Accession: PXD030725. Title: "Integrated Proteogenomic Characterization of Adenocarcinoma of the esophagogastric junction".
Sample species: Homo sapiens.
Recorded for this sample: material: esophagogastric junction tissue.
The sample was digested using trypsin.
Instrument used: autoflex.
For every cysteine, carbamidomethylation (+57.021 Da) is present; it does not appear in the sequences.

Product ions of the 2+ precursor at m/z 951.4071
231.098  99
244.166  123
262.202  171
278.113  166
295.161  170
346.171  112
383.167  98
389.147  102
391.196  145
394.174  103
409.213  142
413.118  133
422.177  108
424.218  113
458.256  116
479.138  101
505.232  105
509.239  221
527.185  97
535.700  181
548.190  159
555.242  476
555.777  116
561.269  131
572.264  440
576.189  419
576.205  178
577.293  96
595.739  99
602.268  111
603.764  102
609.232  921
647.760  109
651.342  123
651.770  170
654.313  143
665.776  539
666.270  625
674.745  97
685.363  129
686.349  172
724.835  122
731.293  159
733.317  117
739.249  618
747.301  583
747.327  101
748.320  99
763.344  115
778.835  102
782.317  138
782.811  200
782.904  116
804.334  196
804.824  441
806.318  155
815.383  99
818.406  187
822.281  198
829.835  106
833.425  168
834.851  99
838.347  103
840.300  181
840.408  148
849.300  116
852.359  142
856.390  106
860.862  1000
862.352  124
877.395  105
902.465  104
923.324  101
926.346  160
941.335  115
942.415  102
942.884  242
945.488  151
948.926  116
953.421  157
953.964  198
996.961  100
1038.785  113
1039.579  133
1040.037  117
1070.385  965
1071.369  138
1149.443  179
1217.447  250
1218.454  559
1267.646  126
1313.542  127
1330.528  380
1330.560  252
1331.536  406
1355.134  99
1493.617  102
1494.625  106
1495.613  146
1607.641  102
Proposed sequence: CHDYYTTEFLYNLY, 0.99
PTMs: only the fixed ones | Error: +1.0 ppm | Explained intensity: 50% | Backbone bonds with an ion: 11 of 13 | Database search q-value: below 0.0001 | Observed mass: 1900.800 Da | Cleavage: one end was not made by the enzyme | Stretches of unproven order: C1-D3
Interpreted peaks: 231.10 is internal TE, 278.11 is internal YN, 295.16 is y2, 391.20 is y3-18, 409.21 is y3, 413.12 is b3, 535.70 is b8^2+, 548.19 is a4, 555.24 is y4-17, 572.26 is y4, 576.19 is b4, 609.23 is b9^2+, 665.78 is b10^2+, 685.36 is y5, 739.25 is b5, 747.30 is b11^2+, 804.33 is b12^2+, 815.38 is y6-17, 822.28 is b6-18, 840.30 is b6, 852.36 is b13-17^2+, 860.86 is b13^2+, 923.32 is b7-18, 941.34 is b7, 942.42 is prec-18^2+, 942.88 is prec-17^2+, 1070.39 is b8, 1217.45 is b9, 1330.53 is b10, 1331.54 is b10 iso1, 1493.62 is b11, 1494.63 is b11 iso1, 1607.64 is b12